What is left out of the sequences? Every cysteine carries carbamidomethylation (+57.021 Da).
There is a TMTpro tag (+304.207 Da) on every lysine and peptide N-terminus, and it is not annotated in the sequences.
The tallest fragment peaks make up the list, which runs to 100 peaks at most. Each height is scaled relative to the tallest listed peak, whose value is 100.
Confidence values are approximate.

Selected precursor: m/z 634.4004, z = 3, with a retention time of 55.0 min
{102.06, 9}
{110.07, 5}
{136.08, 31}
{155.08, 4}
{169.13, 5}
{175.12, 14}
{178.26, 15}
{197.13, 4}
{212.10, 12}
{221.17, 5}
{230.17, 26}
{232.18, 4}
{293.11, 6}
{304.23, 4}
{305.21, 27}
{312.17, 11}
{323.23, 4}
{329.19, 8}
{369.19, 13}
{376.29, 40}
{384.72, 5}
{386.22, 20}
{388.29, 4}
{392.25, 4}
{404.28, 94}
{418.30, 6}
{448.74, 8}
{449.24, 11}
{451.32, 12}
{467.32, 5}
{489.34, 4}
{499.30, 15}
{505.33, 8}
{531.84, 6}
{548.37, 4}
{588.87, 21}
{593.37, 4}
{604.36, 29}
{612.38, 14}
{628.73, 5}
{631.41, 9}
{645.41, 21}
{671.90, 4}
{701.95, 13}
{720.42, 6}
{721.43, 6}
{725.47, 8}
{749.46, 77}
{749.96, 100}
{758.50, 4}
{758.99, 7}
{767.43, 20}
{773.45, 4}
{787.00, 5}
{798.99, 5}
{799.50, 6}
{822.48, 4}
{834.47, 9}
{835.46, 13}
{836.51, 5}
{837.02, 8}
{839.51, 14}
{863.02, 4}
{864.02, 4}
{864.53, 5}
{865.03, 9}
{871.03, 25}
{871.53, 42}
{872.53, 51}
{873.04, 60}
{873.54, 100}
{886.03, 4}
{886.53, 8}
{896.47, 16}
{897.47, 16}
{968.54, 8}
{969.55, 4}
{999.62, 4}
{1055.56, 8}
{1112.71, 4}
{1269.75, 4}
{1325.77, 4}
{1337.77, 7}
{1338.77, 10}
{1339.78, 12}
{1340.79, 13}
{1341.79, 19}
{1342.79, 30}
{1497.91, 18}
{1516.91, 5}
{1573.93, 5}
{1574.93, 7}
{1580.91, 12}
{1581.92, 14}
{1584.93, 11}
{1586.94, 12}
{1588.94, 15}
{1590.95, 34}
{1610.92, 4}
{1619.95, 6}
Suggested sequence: VPKENILLGPGR (prob. 50%); VPKENIILGPGR (prob. 50%)
Observed mass: 1900.179 Da
Assigned peaks, taking the likeliest candidate: 102.06 is immonium E; 175.12 is y(1); 212.10 is int. GPG; 305.21 is intact tag; 312.17 is y(3)-NH3; 329.19 is y(3); 369.19 is y(4)-NH3; 376.29 is a(1); 386.22 is y(4); 404.28 is b(1); 467.32 is b(3)++; 499.30 is y(5); 531.84 is b(4)++; 588.87 is b(5)++; 612.38 is y(6); 645.41 is b(6)++; 701.95 is b(7)++; 725.47 is y(7); 749.46 is y(11)++; 749.96 is y(11)++ iso1; 758.50 is b(8)++; 758.99 is b(8)++ iso1; 773.45 is int. PKEN; 787.00 is b(9)++; 822.48 is y(8)-NH3; 839.51 is y(8); 886.53 is int. PKENI; 999.62 is int. PKENIL; 1497.91 is y(11)

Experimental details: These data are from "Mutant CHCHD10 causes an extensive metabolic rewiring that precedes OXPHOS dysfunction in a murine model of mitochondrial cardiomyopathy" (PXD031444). Sample organism: Mus musculus. Sample conditions: material: heart. The protease used was trypsin. Instrument and fragmentation method: Orbitrap Fusion Lumos, HCD.